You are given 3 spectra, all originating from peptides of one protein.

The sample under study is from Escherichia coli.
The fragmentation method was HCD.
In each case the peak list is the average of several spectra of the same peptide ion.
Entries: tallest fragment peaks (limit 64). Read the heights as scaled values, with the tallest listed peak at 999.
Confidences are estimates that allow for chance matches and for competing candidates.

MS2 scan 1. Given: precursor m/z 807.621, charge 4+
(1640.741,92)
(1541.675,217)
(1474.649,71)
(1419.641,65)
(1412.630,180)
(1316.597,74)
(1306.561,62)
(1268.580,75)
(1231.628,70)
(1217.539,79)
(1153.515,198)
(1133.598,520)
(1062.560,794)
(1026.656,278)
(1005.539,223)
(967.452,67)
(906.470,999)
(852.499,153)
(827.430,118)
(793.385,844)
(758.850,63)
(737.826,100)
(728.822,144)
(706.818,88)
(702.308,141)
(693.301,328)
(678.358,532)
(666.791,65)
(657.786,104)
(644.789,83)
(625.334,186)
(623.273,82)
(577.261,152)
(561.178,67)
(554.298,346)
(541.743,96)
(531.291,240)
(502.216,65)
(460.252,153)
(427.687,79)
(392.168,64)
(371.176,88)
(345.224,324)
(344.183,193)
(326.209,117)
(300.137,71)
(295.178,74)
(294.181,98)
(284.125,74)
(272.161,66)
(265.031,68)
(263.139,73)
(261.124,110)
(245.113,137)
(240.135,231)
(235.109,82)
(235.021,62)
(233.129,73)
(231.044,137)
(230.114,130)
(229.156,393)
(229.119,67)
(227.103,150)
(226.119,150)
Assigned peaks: 345.224 y3, 460.252 y4, 531.291 y5, 678.358 y6, 793.385 y7, 906.470 y8, 1005.539 y9, 1062.560 y10, 1133.598 y11, 1541.675 y12, 1640.741 y13, 240.135 b3, 371.176 b4, 502.216 b5, 427.687 b9(2+), 967.452 b10, 1153.515 b12, 577.261 b12(2+), 702.308 b14(2+), 1474.649 b15, 737.826 b15(2+), 693.301 b14-18(2+), 728.822 b15-18(2+), 229.119 internal ID, 272.161 internal SAL, 300.137 internal PAM
Shortlist:
1. APAMMAGHSLGEYSALVC(gsh)AGVIDFADAVR, confident, 99%

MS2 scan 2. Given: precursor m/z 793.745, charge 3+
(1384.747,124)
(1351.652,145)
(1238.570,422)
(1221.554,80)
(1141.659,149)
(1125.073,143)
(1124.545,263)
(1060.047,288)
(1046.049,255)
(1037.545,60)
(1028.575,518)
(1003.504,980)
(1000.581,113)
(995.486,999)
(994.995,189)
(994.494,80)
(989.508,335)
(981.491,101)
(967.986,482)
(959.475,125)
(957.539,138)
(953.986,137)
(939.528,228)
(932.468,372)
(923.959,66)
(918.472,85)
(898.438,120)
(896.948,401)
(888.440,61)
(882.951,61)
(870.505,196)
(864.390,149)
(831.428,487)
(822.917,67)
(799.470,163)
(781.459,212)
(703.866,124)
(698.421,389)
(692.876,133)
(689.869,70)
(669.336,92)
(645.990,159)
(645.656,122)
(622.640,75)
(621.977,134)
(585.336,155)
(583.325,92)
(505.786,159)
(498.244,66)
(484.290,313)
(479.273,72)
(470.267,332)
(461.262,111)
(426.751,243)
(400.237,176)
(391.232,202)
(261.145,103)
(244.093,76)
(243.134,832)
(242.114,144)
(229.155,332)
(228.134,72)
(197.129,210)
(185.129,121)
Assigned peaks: 261.145 y2, 1238.570 y12, 1351.652 y13, 484.290 b4, 585.336 b5, 698.421 b6, 799.470 b7, 400.237 b7(2+), 870.505 b8, 957.539 b9, 479.273 b9(2+), 1028.575 b10, 1141.659 b11, 703.866 b13(2+), 831.428 b16(2+), 896.948 b17(2+), 932.468 b18(2+), 967.986 b19(2+), 1003.504 b20(2+), 1060.047 b21(2+), 243.134 y2-18, 1221.554 y12-17, 781.459 b7-18, 391.232 b7-18(2+), 426.751 b8-18(2+), 939.528 b9-18, 470.267 b9-18(2+), 505.786 b10-18(2+), 822.917 b16-17(2+), 888.440 b17-17(2+), 923.959 b18-17(2+), 959.475 b19-17(2+), 994.494 b20-18(2+), 994.995 b20-17(2+), 1000.581 a10, 185.129 internal AL, 228.134 internal LN
Shortlist:
1. RIVDTLTASALNEPSAMAAALEL and a sodium ion in place of a proton (+21.982 Da), position not fixed by the fragments, confident, 99%

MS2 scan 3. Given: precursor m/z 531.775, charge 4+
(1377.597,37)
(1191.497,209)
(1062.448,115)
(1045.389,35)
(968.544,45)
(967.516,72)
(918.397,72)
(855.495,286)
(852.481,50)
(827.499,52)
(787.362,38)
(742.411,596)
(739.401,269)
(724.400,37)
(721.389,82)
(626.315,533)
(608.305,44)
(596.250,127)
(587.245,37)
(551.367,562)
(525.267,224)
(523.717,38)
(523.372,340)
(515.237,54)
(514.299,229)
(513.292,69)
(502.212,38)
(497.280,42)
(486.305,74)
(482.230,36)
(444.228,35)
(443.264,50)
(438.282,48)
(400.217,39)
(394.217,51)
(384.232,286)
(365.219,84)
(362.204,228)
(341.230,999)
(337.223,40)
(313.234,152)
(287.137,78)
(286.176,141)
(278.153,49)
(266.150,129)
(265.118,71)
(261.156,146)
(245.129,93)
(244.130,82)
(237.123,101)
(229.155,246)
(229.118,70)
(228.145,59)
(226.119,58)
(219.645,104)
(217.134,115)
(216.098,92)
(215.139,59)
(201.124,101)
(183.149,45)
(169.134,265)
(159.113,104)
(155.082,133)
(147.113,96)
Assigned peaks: 147.113 y1, 278.153 y2, 1191.497 y8, 596.250 y8(2+), 1377.597 y10, 787.362 y12(2+), 228.145 b2, 341.230 b3, 438.282 b4, 219.645 b4(2+), 551.367 b5, 587.245 y8-18(2+), 313.234 a3, 523.372 a5, 286.176 internal VSV
Shortlist:
1. RALPLPVSVPSHC(gsh)ALMK, confident, 99%

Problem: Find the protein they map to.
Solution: Malonyl CoA-acyl carrier protein transacylase (fabD, P0AAI9).

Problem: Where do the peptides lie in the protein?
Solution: APAMMAGHSLGEYSALVCAGVIDFADAVR (84-112), RALPLPVSVPSHCALMK (190-206), RIVDTLTASALNEPSAMAAALEL (287-309).

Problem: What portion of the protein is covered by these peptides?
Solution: Coverage: 69 of 309 residues, 22%.